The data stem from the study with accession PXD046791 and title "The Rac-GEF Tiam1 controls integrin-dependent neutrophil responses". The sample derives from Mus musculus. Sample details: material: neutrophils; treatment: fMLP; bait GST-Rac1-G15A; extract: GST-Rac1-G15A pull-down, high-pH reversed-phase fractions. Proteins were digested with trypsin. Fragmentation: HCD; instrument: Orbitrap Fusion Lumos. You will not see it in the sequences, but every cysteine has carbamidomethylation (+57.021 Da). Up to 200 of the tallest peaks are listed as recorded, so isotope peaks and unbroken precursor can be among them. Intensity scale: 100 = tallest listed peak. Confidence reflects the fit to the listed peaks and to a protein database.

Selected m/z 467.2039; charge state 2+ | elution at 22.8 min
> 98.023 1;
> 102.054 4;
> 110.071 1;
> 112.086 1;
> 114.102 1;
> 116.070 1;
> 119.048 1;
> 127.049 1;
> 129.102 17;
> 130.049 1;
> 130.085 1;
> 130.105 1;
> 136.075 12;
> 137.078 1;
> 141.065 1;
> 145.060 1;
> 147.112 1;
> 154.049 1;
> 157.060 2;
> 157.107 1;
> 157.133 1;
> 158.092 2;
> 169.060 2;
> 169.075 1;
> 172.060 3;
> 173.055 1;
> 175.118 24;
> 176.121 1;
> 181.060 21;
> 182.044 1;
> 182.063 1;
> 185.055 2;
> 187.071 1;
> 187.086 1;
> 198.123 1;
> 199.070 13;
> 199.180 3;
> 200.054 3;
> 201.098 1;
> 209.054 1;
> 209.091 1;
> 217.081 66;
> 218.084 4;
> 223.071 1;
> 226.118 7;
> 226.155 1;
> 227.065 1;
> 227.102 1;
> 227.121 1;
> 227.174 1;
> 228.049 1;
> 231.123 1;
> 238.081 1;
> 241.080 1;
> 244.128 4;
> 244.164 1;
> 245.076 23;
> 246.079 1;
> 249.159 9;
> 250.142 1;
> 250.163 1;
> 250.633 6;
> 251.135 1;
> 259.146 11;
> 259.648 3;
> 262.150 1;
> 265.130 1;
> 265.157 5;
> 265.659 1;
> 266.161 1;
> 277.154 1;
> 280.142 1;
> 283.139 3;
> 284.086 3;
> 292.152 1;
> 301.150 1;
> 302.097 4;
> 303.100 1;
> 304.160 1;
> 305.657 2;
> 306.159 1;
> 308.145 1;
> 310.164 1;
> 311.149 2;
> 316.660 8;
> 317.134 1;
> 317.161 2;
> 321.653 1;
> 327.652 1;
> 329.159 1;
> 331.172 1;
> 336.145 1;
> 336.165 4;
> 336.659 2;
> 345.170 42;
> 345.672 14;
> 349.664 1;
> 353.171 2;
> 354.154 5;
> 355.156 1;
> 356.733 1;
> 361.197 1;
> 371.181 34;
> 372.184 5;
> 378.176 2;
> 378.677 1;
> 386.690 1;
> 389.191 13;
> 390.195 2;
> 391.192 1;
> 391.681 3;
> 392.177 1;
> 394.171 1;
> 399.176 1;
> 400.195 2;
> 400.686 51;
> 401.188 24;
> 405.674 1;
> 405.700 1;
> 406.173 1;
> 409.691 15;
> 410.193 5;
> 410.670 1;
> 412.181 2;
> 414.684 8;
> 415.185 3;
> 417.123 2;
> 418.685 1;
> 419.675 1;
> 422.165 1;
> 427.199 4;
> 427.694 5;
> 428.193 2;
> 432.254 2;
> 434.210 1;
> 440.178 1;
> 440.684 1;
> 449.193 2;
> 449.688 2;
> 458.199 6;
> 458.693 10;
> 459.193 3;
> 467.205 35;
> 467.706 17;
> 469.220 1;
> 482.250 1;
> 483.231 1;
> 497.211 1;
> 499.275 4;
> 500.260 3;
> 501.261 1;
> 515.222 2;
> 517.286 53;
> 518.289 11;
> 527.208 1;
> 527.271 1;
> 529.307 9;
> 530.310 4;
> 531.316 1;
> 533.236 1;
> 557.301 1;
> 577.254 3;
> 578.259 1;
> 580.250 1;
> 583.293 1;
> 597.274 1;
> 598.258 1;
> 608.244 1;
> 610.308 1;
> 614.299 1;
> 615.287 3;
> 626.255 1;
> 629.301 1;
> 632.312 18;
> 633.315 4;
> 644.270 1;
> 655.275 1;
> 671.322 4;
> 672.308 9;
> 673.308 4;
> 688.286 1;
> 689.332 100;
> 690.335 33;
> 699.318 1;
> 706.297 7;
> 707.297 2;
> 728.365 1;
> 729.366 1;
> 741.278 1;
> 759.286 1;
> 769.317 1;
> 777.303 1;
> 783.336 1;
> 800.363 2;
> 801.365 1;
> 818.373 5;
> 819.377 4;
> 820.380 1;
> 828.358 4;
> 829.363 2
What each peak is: none made
Putative IDs: unidentified
Measured neutral mass: 932.393 Da